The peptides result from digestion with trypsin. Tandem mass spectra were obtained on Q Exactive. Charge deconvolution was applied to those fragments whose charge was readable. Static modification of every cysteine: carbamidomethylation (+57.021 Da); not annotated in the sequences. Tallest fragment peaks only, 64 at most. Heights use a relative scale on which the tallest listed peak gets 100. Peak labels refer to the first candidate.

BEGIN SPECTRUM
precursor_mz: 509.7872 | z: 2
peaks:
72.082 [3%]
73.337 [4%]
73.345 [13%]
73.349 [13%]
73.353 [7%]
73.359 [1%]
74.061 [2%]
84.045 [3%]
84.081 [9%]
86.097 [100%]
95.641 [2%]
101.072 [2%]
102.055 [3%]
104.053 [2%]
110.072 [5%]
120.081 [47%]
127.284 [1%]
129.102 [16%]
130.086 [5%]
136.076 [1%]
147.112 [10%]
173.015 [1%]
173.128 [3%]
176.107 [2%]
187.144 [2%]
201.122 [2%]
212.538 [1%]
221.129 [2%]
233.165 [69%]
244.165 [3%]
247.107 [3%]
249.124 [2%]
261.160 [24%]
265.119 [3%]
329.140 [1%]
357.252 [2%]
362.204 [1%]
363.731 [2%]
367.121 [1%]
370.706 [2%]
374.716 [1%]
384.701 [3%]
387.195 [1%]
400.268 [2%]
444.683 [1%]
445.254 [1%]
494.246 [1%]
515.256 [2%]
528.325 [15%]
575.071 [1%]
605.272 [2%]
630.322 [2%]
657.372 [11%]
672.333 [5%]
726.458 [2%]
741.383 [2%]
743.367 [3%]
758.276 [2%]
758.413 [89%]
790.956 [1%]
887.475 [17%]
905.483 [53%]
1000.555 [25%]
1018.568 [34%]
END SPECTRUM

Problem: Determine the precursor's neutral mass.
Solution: 1017.560 Da, where the mass equals 2 times (m/z − 1.00728).

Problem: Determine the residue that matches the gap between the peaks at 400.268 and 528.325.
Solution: Taking the difference yields 128.057, in agreement with glutamine (Q), residue mass 128.059.

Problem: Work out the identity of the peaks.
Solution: 147.11 y1 | 244.17 y2 | 400.27 y3 | 528.33 y4 | 657.37 y5 | 758.41 y6 | 905.48 y7 | 261.16 b2 | 362.20 b3 | 129.10 y1-H2O | 130.09 y1-NH3 | 741.38 y6-NH3 | 370.71 y6-H2O²⁺ | 887.48 y7-H2O | 233.17 a2 | 1018.57 p | 221.13 internal-FT-CO | 249.12 internal-FT | 515.26 internal-TEQR | 74.06 imm T | 84.05 imm E-H2O | 84.08 imm K-NH3 | 86.10 imm L/I | 101.07 imm Q | 102.06 imm E | 120.08 imm F

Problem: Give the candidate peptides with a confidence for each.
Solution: {"IFTEQRPK": "99%"}